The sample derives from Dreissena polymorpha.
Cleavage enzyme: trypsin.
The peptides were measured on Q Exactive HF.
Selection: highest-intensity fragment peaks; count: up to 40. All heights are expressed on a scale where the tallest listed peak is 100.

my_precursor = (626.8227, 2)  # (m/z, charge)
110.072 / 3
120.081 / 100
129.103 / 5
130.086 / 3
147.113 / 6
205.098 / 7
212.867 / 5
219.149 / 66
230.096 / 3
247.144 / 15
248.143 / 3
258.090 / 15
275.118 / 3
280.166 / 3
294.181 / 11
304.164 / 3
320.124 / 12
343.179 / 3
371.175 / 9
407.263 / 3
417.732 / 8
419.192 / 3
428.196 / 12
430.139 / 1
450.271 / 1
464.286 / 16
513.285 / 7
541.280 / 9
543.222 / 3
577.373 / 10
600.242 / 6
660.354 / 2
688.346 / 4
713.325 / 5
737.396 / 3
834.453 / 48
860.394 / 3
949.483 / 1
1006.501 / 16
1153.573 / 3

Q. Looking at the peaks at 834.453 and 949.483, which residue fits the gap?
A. Gap: 115.030 | Match: aspartate (D) | Residue mass: 115.027

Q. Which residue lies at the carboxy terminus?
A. K, that is, lysine.

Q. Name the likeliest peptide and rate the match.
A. VFGDPC(cam)IGIFK (confidence 99%)

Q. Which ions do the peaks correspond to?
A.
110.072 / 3 [?]
120.081 / 100 [immonium F]
129.103 / 5 [y(1)-H2O]
130.086 / 3 [y(1)-NH3]
147.113 / 6 [y(1)]
205.098 / 7 [FG internal]
212.867 / 5 [?]
219.149 / 66 [a(2)]
230.096 / 3 [PC(cam)-CO internal]
247.144 / 15 [b(2)]
248.143 / 3 [?]
258.090 / 15 [PC(cam) internal]
275.118 / 3 [?]
280.166 / 3 [?]
294.181 / 11 [y(2)]
304.164 / 3 [b(3)]
320.124 / 12 [FGD internal]
343.179 / 3 [?]
371.175 / 9 [PC(cam)I internal]
407.263 / 3 [y(3)]
417.732 / 8 [y(7)++]
419.192 / 3 [b(4)]
428.196 / 12 [PC(cam)IG internal]
430.139 / 1 [GDPC(cam) internal]
450.271 / 1 [?]
464.286 / 16 [y(4)]
513.285 / 7 [?]
541.280 / 9 [PC(cam)IGI internal]
543.222 / 3 [?]
577.373 / 10 [y(5)]
600.242 / 6 [?]
660.354 / 2 [?]
688.346 / 4 [PC(cam)IGIF internal]
713.325 / 5 [?]
737.396 / 3 [y(6)]
834.453 / 48 [y(7)]
860.394 / 3 [?]
949.483 / 1 [y(8)]
1006.501 / 16 [y(9)]
1153.573 / 3 [y(10)]